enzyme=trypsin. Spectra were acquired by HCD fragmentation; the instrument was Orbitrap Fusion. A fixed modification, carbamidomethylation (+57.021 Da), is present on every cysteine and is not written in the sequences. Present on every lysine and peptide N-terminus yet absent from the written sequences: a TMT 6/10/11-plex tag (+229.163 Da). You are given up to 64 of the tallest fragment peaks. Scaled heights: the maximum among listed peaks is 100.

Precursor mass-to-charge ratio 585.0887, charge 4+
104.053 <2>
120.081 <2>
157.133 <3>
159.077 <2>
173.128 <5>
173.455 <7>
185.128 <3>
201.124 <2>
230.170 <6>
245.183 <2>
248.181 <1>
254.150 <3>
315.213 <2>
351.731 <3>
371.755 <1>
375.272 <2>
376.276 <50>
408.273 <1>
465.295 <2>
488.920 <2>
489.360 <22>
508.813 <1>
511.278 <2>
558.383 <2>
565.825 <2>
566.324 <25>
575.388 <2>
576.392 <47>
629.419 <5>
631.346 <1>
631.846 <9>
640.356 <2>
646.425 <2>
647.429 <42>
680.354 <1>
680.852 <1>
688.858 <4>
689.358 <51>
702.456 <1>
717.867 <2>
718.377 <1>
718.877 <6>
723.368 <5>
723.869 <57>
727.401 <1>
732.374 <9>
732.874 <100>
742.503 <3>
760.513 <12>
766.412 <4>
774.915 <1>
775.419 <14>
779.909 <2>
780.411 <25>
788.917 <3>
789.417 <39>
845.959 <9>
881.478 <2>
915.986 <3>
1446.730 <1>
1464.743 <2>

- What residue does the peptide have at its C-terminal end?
  It is lysine (K).

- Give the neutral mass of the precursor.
  2336.326 Da, calculated as (m/z − 1.00728) × 4.

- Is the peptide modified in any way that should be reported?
  None to report.

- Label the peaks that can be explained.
  * 376.276 = y1
* 489.360 = y2
* 245.183 = y2²⁺
* 576.392 = y3
* 647.429 = y4
* 760.513 = y5
* 702.456 = b2
* 351.731 = b2²⁺
* 408.273 = b3²⁺
* 465.295 = b4²⁺
* 508.813 = b5²⁺
* 566.324 = b6²⁺
* 631.846 = b7²⁺
* 689.358 = b8²⁺
* 1464.743 = b9
* 732.874 = b9²⁺
* 789.417 = b10²⁺
* 845.959 = b11²⁺
* 881.478 = b12²⁺
* 558.383 = y3-H2O
* 629.419 = y4-H2O
* 315.213 = y4-H2O²⁺
* 742.503 = y5-H2O
* 371.755 = y5-H2O²⁺
* 680.354 = b8-H2O²⁺
* 680.852 = b8-NH3²⁺
* 1446.730 = b9-H2O
* 723.869 = b9-H2O²⁺
* 780.411 = b10-H2O²⁺
* 915.986 = b13-H2O²⁺
* 157.133 = internal-LA-CO
* 159.077 = internal-AS
* 173.128 = internal-SI-CO
* 185.128 = internal-LA
* 201.124 = internal-SI
* 104.053 = imm. M
* 230.170 = cleaved tag

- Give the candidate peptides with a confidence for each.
  KDLNSDMDSILASLK (almost certain)